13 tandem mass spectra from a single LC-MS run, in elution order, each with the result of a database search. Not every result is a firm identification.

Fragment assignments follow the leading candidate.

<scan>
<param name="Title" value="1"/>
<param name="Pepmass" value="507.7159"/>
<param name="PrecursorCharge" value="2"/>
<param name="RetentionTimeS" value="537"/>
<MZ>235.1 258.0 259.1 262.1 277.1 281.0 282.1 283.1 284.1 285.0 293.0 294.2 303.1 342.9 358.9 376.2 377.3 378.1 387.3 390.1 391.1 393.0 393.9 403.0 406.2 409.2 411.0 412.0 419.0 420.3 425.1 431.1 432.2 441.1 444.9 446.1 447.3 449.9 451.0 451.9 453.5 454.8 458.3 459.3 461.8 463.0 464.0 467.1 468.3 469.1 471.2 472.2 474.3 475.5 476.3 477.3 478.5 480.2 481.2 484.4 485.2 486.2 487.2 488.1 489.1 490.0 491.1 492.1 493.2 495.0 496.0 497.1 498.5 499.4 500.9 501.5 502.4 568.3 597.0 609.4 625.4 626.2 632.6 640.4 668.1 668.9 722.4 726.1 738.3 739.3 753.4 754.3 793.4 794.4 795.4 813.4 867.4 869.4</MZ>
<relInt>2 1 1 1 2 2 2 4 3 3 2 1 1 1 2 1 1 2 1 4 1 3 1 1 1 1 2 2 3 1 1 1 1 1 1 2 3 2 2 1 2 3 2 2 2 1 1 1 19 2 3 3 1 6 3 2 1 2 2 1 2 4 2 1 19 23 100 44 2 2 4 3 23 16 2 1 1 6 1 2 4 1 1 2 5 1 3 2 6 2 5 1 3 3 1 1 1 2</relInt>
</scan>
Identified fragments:
y5: 625.4
y6 +L: 738.3
b2 +M(+15.99)E: 277.1
b3 +L: 390.1
b6 +EAM(+31.99): 753.4
prec-H2O++: 498.5
b3 isotope: 391.1
y5 isotope: 626.2
y6 isotope: 739.3
b6 isotope: 754.3
Top candidate: M(+15.99)ELEAM(+31.99)SR
Confidence: tentative

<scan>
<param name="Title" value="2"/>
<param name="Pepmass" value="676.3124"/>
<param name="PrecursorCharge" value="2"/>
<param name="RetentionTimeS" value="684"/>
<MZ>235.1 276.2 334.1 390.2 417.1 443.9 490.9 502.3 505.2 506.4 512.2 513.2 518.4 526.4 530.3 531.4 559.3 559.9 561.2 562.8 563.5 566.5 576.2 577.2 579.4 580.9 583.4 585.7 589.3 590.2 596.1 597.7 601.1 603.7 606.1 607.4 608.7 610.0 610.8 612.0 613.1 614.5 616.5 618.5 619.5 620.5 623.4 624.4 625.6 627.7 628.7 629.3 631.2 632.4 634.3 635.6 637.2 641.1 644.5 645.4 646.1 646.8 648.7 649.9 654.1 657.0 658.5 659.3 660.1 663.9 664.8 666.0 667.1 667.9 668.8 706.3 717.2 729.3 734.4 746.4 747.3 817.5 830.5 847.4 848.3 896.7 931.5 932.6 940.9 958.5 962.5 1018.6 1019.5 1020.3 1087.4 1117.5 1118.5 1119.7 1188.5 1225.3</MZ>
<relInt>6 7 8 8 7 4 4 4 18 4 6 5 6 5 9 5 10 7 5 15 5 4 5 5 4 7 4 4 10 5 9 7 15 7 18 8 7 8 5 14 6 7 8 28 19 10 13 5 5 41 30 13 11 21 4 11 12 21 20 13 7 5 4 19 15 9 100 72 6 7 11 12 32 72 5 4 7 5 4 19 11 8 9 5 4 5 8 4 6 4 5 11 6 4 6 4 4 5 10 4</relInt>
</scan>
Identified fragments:
y2 +EK: 276.2
y3 +N: 390.2
y4 +D: 505.2
y5 +L: 618.5
y6 +Q: 746.4
y7 +A: 817.5
y8 +N: 931.5
y9 +S: 1018.6
y10 +V: 1117.5
y10++: 559.3
y11++ +M(+31.99): 641.1
b2 +AM(+31.99): 235.1
b3 +V: 334.1
b6 +SNA: 606.1
b7 +Q: 734.4
b8 +L: 847.4
b9 +D: 962.5
b6-NH3: 589.3
b7-NH3: 717.2
b8-NH3: 830.5
b11-NH3: 1188.5
prec-H2O++: 667.1
y4 isotope: 506.4
b6-NH3 isotope: 590.2
y6 isotope: 747.3
y8 isotope: 932.6
y9 isotope: 1019.5
Top candidate: AM(+31.99)VSNAQLDNEK
Confidence: fairly confident
Monoisotopic mass: 1350.6085 Da
Error: +1.3 ppm
Matched intensity: 25%
Cleavages seen: 10 of 11
Order not fixed by the main ion series: E11-K12

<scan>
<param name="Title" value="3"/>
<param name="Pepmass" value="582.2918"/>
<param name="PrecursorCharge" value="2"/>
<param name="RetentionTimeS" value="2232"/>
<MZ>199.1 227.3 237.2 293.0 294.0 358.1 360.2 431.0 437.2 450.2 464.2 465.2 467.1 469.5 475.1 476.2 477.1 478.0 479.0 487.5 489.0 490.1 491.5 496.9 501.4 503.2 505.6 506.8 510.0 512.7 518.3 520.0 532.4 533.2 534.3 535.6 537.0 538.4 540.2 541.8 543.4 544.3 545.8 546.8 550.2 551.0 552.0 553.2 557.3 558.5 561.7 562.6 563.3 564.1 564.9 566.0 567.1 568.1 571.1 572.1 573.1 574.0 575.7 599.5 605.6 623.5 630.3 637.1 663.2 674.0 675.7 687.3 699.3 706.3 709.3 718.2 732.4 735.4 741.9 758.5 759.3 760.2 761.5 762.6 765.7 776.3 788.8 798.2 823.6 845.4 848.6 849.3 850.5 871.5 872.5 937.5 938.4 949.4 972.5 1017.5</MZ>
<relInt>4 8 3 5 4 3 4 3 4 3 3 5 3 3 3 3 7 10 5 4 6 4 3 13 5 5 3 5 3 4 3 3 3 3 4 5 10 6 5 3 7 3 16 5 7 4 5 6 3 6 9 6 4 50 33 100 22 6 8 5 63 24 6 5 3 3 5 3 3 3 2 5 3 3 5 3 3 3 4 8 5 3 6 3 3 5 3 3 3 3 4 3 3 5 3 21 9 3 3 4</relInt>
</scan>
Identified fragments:
y3 +M(+31.99)VR: 437.2
y5 +SY: 687.3
y7 +SY: 937.5
b5: 564.1
b6-H2O: 709.3
a2: 199.1
prec-H2O++: 573.1
y7 isotope: 938.4
Top candidate: LISYSYM(+31.99)VR
Confidence: fairly confident
Monoisotopic mass: 1162.5692 Da
Error: -0.2 ppm
Matched intensity: 22%
Cleavages seen: 4 of 8
Order not fixed by the main ion series: S3-Y4, M7-R9

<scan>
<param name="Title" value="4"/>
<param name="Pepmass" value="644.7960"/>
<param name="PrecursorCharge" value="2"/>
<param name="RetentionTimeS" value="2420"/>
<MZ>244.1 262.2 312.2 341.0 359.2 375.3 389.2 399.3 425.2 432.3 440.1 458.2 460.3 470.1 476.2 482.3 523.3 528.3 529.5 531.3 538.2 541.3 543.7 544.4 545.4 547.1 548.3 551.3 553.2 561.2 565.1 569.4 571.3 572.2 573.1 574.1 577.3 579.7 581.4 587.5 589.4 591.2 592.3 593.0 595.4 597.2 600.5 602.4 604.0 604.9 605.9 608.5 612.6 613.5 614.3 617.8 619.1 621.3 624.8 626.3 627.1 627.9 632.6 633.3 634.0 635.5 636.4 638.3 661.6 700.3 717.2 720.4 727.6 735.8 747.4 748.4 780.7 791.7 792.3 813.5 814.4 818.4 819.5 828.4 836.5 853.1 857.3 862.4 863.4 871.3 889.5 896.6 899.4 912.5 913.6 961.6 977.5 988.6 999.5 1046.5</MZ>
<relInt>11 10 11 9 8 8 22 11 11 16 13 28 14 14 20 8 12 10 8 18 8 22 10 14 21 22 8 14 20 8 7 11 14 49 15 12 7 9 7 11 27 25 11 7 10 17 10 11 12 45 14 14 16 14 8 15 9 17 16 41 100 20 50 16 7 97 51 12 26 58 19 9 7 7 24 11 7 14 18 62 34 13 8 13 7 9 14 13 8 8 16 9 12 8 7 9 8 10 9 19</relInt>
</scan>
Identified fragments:
y3 +M(+31.99)SR: 425.2
y4 +F: 572.2
y5 +Q: 700.3
y6 +I: 813.5
y7 +V: 912.5
y8 +S: 999.5
y10++ +SS: 587.5
b5: 476.2
b6 +I: 589.4
b7 +Q: 717.2
b4-H2O: 359.2
b5-H2O: 458.2
b6-H2O: 571.3
a8: 836.5
y2 or a3: 262.2
prec-H2O++: 635.5
y4 isotope: 573.1
y6 isotope: 814.4
Top candidate: DSSSVIQFM(+31.99)SR
Confidence: fairly confident
Monoisotopic mass: 1287.5765 Da
Error: +0.7 ppm
Matched intensity: 28%
Cleavages seen: 7 of 10
Order not fixed by the main ion series: M9-R11

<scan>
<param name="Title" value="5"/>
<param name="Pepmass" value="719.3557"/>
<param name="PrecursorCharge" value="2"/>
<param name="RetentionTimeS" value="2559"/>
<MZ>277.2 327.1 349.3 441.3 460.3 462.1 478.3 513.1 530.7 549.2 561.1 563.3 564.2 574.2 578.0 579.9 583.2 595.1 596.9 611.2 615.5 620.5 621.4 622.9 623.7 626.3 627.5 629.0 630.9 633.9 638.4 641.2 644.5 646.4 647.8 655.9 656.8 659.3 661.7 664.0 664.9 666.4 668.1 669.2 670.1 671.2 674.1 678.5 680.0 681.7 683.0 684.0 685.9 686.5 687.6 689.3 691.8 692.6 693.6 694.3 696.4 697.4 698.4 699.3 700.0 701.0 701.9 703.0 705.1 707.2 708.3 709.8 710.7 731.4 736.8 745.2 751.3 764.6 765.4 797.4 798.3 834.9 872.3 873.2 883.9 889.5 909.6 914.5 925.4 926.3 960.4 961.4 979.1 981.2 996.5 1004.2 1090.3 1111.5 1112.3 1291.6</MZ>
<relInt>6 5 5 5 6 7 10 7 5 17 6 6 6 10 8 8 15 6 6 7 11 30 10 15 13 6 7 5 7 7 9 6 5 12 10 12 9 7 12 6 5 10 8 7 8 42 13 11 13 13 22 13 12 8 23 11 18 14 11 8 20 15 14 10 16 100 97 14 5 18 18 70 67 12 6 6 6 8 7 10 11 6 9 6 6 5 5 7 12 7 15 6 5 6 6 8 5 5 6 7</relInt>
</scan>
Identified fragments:
y2 +W(+15.99)K: 349.3
y3 +E: 478.3
y4 +A: 549.2
y5 +F: 696.4
y6 +T: 797.4
y7 +Q: 925.4
y8 +A: 996.5
y9 +D: 1111.5
y10++ +Q: 620.5
y11++ +V: 670.1
b3 +VVQ: 327.1
b5 +DA: 513.1
b6 +Q: 641.2
b8 +TF: 889.5
b9 +A: 960.4
b11 +EW(+15.99): 1291.6
b8-NH3: 872.3
b8-NH3 isotope: 873.2
y7 isotope: 926.3
b9 isotope: 961.4
Top candidate: VVQDAQTFAEW(+15.99)K
Confidence: fairly confident
Monoisotopic mass: 1436.6936 Da
Error: +2.3 ppm
Matched intensity: 15%
Cleavages seen: 11 of 11
Order not fixed by the main ion series: none

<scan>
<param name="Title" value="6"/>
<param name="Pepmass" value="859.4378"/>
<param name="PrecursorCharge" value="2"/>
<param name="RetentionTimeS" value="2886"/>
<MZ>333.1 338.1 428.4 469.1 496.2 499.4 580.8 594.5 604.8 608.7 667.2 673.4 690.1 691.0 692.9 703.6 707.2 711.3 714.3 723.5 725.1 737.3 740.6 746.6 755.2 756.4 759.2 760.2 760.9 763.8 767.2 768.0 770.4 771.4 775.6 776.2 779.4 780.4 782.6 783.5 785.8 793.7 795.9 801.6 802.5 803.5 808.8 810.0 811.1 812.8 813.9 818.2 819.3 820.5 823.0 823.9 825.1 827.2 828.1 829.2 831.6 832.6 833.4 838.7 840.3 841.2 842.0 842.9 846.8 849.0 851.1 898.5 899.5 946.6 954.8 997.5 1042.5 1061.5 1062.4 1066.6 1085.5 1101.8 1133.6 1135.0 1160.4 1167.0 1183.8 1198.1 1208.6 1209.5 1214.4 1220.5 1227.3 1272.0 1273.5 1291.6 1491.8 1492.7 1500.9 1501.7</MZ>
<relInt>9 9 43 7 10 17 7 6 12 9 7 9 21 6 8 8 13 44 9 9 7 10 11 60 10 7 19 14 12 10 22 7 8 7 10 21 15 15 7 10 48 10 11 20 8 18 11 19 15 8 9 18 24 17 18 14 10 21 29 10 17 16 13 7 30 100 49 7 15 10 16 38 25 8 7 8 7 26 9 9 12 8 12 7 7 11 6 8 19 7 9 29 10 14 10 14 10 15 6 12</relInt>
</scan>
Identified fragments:
y3 +DAK: 333.1
y4 +Y: 496.2
y8: 898.5
y9 +M(+31.99): 1061.5
y10 +M(+15.99): 1208.6
y10++: 604.8
y12++ +GL: 690.1
y13 +L: 1491.8
y13++: 746.6
b10: 1085.5
b13 +HYD: 1500.9
y9 isotope: 1062.4
y10 isotope: 1209.5
Top candidate: LILGLM(+15.99)M(+31.99)PPAHYDAK
Confidence: fairly confident
Monoisotopic mass: 1716.8579 Da
Error: +1.8 ppm
Matched intensity: 16%
Cleavages seen: 9 of 14
Order not fixed by the main ion series: G4-L5, P8-A10, A14-K15

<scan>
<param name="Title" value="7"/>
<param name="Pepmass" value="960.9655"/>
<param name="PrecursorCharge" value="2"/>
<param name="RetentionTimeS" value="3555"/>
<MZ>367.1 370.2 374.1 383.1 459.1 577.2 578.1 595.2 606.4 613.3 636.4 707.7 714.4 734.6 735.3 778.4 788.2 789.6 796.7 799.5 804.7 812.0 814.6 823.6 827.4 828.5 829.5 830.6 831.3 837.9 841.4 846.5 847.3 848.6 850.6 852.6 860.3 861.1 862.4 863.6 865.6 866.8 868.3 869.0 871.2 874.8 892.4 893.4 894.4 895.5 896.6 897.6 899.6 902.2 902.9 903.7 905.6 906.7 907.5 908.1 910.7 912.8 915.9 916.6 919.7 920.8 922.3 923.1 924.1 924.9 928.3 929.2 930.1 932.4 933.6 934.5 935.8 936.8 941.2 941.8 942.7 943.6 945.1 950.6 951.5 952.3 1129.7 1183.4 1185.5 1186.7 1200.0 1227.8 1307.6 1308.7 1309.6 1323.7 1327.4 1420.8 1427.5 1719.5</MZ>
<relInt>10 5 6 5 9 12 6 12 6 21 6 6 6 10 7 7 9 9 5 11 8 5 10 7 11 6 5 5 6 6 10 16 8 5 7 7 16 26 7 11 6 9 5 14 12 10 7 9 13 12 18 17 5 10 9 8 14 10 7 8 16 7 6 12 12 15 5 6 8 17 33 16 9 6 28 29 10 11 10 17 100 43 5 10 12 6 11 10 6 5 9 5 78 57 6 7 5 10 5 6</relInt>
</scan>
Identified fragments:
y5: 606.4
y6 +Q: 734.6
y8 +TV: 934.5
y11 +PEF: 1307.6
y12 +L: 1420.8
y14++ +DS: 812.0
b6: 613.3
b11: 1186.7
b6-H2O: 595.2
prec-H2O++: 951.5
y11 isotope: 1308.7
Top candidate: EAPDSLPEFTVQM(+15.99)GNLR picked at isotope +1
Confidence: confident
Monoisotopic mass: 1918.9095 Da
Matched intensity: 20%
Cleavages seen: 6 of 16
Order not fixed by the main ion series: E1-P3, D4-S5, P7-F9, T10-V11, M13-R17

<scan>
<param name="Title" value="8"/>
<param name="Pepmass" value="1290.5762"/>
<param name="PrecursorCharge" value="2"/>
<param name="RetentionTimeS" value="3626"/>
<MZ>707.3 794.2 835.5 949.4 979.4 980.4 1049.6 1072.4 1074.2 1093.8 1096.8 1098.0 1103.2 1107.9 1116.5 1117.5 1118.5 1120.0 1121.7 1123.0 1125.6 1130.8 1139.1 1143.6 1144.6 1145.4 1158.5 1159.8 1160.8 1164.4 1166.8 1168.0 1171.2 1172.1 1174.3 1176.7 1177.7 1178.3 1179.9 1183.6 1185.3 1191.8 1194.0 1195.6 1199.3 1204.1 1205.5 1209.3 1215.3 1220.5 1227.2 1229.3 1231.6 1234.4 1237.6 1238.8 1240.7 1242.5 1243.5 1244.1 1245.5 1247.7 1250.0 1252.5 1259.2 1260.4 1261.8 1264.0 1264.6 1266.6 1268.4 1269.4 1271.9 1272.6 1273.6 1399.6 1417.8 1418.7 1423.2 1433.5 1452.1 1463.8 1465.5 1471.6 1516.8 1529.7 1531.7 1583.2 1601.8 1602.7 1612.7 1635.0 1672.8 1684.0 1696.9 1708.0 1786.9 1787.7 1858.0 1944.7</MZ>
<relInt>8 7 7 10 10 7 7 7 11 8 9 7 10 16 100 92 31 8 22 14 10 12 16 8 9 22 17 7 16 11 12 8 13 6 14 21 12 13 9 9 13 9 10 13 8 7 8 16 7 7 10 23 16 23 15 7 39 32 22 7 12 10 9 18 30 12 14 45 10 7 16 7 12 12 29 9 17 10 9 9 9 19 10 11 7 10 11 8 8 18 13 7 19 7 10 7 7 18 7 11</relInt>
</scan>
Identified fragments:
y7: 707.3
y9 +LQ(+0.98): 949.4
y14: 1417.8
y16 +AL: 1601.8
y17 +A: 1672.8
y18 +D: 1787.7
b10: 979.4
b15: 1463.8
y13-NH3: 1272.6
y14-H2O: 1399.6
b12-H2O: 1145.4
b13-H2O: 1273.6
b10 isotope: 980.4
y14 isotope: 1418.7
Top candidate: GTEFAESADAALQGDPALQ(+0.98)DAGDSSR
Confidence: tentative
Alternatives: GTEFAESADAALQGDPALQDAGDSSR picked at isotope +1 (doubtful)
Deamidation and a 13C precursor both add about 1 Da.

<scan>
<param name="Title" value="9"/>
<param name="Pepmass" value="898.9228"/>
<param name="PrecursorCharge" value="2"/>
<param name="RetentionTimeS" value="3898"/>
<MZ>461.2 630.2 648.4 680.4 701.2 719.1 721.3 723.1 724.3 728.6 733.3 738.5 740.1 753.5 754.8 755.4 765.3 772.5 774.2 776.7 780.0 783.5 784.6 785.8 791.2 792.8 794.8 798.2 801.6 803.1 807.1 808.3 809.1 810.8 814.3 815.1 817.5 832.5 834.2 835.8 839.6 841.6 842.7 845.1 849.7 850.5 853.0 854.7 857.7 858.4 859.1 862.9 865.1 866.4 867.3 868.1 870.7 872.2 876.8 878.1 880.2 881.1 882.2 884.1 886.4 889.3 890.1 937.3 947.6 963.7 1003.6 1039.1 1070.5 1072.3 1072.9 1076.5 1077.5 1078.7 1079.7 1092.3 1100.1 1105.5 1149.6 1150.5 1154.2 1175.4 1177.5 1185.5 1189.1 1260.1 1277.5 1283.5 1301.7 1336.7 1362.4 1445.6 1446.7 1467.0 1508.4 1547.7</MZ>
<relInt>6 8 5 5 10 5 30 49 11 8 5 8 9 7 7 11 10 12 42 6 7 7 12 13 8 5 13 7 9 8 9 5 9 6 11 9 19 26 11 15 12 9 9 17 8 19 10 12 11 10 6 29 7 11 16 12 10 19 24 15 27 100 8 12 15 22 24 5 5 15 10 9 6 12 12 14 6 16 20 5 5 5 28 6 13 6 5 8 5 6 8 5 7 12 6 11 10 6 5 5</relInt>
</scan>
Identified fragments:
y4: 461.2
y6 +FL: 721.3
y7 +E: 850.5
y9 +DL: 1078.7
y10 +A: 1149.6
y13++ +PAQ: 723.1
y14++ +T: 774.2
b6: 648.4
b9 +ADL: 947.6
b10 +E: 1076.5
b12 +FL: 1336.7
prec-H2O++: 890.1
b10 isotope: 1077.5
y10 isotope: 1150.5
Top candidate: SM(+31.99)TPAQADLEFLENAK
Confidence: fairly confident
Monoisotopic mass: 1795.8298 Da
Error: +0.7 ppm
Matched intensity: 21%
Cleavages seen: 7 of 15
Order not fixed by the main ion series: S1-M2, P4-Q6, D8-L9, F11-L12, E13-K16

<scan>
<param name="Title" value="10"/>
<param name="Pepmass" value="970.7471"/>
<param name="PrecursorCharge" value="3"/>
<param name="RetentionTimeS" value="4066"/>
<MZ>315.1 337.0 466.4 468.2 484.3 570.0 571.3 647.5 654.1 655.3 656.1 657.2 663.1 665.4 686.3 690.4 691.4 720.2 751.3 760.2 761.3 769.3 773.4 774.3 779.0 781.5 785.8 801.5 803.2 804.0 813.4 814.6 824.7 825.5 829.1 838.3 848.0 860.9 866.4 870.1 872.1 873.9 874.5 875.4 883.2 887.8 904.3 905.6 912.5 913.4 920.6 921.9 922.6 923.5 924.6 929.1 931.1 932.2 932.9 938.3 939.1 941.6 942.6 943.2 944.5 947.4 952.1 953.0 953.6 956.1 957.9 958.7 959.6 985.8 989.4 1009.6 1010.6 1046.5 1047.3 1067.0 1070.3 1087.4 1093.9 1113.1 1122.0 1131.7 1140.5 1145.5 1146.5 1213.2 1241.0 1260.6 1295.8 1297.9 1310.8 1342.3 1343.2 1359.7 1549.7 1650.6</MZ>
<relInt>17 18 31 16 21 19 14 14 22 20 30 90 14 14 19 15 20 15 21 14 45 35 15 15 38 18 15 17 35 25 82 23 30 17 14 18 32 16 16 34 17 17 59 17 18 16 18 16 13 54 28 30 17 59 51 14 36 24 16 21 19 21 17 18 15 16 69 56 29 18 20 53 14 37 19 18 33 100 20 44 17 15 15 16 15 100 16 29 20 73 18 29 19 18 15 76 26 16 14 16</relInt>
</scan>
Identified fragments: nothing assigned
Top candidate: no reliable match

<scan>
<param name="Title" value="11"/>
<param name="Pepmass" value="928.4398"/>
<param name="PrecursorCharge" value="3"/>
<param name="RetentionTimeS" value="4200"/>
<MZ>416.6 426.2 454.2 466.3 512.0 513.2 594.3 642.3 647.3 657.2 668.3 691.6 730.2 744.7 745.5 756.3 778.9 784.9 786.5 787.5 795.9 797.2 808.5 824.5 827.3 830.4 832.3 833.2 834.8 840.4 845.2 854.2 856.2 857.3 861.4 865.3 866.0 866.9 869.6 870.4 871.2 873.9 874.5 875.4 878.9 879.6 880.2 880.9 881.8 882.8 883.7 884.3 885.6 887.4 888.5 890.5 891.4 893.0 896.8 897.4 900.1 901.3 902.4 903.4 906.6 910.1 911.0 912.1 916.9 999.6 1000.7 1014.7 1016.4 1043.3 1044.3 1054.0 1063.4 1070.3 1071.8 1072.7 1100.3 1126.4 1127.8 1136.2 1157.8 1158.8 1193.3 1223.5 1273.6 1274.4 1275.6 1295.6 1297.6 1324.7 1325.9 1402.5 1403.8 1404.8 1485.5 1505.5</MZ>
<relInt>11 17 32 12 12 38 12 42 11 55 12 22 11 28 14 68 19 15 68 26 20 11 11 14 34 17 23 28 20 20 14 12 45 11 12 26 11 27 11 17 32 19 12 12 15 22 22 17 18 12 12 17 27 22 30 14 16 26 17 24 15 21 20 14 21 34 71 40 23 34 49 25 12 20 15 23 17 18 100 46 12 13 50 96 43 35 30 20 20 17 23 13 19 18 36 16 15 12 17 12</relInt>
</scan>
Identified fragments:
y7: 657.2
y8 +E: 786.5
y9 +V: 885.6
y13: 1324.7
y14++ +G: 691.6
y15++ +E: 756.3
y17++ +NI: 869.6
y20++ +PSM(+31.99): 1043.3
y21++ +G: 1071.8
y22++ +E: 1136.2
b5: 513.2
b6 +E: 642.3
b12: 1273.6
b13 +E: 1402.5
b15++ +GP: 778.9
b17++ +DL: 893.0
b9-H2O: 865.3
b16-H2O++: 827.3
y10 or b19++: 999.6
y8 isotope: 787.5
b12 isotope: 1274.4
Top candidate: GDINIEGPSM(+31.99)NIEGPDLNVEGPEGGLK
Confidence: doubtful

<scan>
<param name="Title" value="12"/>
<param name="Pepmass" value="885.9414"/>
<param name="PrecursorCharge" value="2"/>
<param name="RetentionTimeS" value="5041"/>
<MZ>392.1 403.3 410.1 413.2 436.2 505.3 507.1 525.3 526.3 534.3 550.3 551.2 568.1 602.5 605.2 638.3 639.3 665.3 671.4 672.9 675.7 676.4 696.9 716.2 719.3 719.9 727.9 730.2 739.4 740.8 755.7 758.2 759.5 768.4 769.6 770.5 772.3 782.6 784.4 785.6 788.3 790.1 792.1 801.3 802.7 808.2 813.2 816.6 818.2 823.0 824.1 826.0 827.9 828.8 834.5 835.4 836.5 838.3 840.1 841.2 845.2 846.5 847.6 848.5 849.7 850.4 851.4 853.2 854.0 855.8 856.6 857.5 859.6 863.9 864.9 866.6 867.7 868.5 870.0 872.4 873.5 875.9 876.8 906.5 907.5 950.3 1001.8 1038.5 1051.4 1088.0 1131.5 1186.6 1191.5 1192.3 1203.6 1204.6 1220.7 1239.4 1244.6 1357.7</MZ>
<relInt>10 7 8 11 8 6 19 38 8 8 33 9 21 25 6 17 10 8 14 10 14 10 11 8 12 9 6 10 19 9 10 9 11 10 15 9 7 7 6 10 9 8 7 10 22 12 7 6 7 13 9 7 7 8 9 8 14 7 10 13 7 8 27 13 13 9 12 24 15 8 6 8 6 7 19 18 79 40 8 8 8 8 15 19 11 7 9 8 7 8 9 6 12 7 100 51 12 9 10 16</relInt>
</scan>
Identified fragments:
y7: 906.5
y10 +PSI: 1203.6
y12++ +SF: 719.3
b5: 568.1
b6 +P: 665.3
y4-NH3: 534.3
y10-NH3: 1186.6
b5-H2O: 550.3
prec-H2O++: 876.8
y7 isotope: 907.5
y10 isotope: 1204.6
Top candidate: DFASFPSINLQQM(+31.99)LK
Confidence: fairly confident
Monoisotopic mass: 1769.8658 Da
Error: +1.4 ppm
Matched intensity: 21%
Cleavages seen: 4 of 14
Order not fixed by the main ion series: D1-A3, S4-F5, S7-I8, N9-K15

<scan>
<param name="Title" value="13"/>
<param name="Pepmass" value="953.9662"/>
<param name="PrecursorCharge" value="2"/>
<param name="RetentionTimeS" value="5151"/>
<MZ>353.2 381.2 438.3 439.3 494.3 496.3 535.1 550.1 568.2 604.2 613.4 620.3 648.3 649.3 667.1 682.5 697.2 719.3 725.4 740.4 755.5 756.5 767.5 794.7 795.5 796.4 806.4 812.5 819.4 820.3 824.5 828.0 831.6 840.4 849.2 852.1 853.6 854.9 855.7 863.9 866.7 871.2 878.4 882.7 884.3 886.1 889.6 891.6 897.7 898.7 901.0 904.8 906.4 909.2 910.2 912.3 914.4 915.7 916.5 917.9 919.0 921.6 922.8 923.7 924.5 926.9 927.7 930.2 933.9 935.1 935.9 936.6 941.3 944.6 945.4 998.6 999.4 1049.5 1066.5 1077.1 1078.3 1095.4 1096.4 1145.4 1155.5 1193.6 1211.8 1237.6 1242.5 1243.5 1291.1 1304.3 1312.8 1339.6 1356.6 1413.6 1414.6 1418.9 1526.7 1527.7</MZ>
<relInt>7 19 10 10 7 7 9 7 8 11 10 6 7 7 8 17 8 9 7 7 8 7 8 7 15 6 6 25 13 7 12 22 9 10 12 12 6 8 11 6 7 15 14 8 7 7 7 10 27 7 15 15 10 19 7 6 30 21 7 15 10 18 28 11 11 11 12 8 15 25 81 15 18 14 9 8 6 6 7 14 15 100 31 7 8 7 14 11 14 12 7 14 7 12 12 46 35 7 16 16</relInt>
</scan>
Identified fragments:
y3 +EM(+31.99)K: 439.3
y4 +E: 568.2
y5 +E: 697.2
y7 +PF: 941.3
y9 +PG: 1095.4
y10 +F: 1242.5
y11 +N: 1356.6
y12 +G: 1413.6
y13 +L: 1526.7
y16++ +PGL: 897.7
b4: 381.2
b5 +L: 494.3
b8 +GNF: 812.5
b13: 1339.6
y4-H2O: 550.1
b7-NH3: 648.3
b8-NH3: 795.5
b12-NH3: 1193.6
a4: 353.2
b8-NH3 isotope: 796.4
y9 isotope: 1096.4
y10 isotope: 1243.5
y12 isotope: 1414.6
y13 isotope: 1527.7
Top candidate: LPGLLGNFPGPFEEEM(+31.99)K
Confidence: fairly confident
Monoisotopic mass: 1905.9183 Da
Error: -0.2 ppm
Matched intensity: 34%
Cleavages seen: 10 of 16
Order not fixed by the main ion series: P2-L4, P9-G10, P11-F12, E15-K17

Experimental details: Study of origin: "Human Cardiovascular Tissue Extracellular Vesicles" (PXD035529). Recorded for this sample: organism: Homo sapiens; material: carotid artery tissue extracellular vesicles. The enzyme used for digestion was trypsin. These are CID spectra acquired on Orbitrap Fusion Lumos. Fragment m/z values are accurate only to about 0.5.